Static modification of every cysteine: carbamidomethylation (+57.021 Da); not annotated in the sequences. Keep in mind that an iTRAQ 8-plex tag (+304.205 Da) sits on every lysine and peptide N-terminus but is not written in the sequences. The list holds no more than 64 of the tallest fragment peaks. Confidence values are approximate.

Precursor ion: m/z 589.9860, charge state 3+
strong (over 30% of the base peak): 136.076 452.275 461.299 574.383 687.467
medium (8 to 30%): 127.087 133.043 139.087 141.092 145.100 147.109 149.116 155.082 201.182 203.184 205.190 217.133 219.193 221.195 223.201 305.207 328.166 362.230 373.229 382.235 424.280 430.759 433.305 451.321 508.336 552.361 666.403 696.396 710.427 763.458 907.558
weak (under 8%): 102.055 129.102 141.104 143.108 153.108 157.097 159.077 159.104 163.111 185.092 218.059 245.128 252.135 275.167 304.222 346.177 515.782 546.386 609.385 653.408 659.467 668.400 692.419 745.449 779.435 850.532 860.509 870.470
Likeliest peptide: FPFTTCGTTK (confidence 99%)
Monoisotopic mass: 1766.9487 Da
Error: -7.1 ppm
Share of listed intensity explained: 26%
Protein: Zona pellucida sperm-binding protein 4 (ZP4, A0A8C2RFH9)
Residues: 237-246
Residues whose order the peaks leave open: P2-F3
Labelled peaks:
133.043 C(cam) immonium
424.280 a1
433.305 y1-H2O
451.321 y1
452.275 b1
552.361 y2
653.408 y3
668.400 a3
692.419 y4-H2O
696.396 b3
710.427 y4
779.435 b4-H2O
870.470 y5

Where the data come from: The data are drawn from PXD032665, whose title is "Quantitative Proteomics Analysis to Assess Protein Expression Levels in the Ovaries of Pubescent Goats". Sampled organism(s): Capra hircus. Conditions of this sample: strain: Anhui white goat; material: ovary; itraq mix: prepubertal and pubertal ovaries. Proteins were subjected to digestion with trypsin. Data acquired on Q Exactive HF.